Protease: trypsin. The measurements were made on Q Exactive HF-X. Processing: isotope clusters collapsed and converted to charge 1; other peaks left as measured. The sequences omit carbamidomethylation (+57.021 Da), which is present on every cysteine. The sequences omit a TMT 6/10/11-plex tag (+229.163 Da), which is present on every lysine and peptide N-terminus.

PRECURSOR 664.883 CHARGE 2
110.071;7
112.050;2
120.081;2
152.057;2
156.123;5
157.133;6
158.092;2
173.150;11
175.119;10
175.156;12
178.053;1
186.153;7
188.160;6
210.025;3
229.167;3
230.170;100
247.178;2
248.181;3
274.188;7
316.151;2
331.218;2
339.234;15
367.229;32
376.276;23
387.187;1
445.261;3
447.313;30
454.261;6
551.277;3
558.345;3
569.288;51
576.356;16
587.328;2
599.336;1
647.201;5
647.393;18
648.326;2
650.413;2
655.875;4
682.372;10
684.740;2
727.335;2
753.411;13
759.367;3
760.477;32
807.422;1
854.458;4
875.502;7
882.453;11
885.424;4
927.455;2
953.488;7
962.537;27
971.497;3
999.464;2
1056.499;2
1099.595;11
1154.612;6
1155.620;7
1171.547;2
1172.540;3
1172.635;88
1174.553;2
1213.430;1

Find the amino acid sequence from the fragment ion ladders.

The precursor at m/z 664.883, charge 2+, has a neutral mass of 1327.751 Da.

With water plus a proton (19.018) as the starting point, the y ladder from the C-terminus reads:
y1 376.276: +357.258 = K(+229.16)
y2 447.313: +71.037 = A
y3 576.356: +129.043 = E
y4 647.393: +71.037 = A
y5 760.477: +113.084 = L/I
y6 875.502: +115.025 = D
y7 962.537: +87.035 = S
What remains between the final y ion and the whole peptide (MH+)? 366.22 = H with the terminal +229.16

Reading the b ions from the N-terminus, with a proton (1.007) as the start:
b1 367.229: +366.222 = H with the terminal +229.16
b2 454.261: +87.032 = S
b3 569.288: +115.027 = D
b4 682.372: +113.084 = L/I
b5 753.411: +71.039 = A
b6 882.453: +129.042 = E
b7 953.488: +71.035 = A
From the final b ion to the full peptide (MH+, water subtracted): 357.26 = K(+229.16)

Match: HSDLAEAK, calculated mass 1327.750 Da. The mass differences alone cannot distinguish L from I.

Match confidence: near certain
Peaks accounted for: y1 (376.276); y2 (447.313); y3 (576.356); y4 (647.393); y5 (760.477); y6 (875.502); y7 (962.537); b1 (367.229); b2 (454.261); b3 (569.288); b4 (682.372); b5 (753.411); b6 (882.453); b7 (953.488); y3-H2O (558.345); b3-H2O (551.277); a1 (339.234); a6 (854.458); prec-H2O 2+ (655.875); internal SDL (316.151); internal SDLA (387.187); Imm-H (110.071); intact tag (230.170)